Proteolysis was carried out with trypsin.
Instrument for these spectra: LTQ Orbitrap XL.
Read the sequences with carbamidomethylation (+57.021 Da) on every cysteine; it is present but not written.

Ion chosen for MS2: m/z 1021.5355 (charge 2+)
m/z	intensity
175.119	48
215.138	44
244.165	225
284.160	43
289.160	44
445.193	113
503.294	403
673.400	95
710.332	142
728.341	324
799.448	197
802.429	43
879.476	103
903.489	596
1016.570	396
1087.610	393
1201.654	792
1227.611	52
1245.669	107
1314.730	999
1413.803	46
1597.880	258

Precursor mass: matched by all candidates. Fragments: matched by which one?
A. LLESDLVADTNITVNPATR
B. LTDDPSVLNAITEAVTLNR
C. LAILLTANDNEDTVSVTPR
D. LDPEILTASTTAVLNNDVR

Best fit: B
The matched b and y ions number 1 for A, 16 for B, 1 for C and 1 for D.

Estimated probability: 99%
Annotated peaks: 1314.73 [y12], 1201.65 [y11], 903.49 [y8], 503.29 [y4], 1016.57 [y9], 1087.61 [y10], 728.34 [b7], 1597.88 [y15], 799.45 [y15²⁺], 710.33 [b7-H2O], 445.19 [b4], 673.40 [y6], 175.12 [y1], 1413.80 [y13], 289.16 [y2], 215.14 [b2], 284.16 [internal PSV], 802.43 [y7]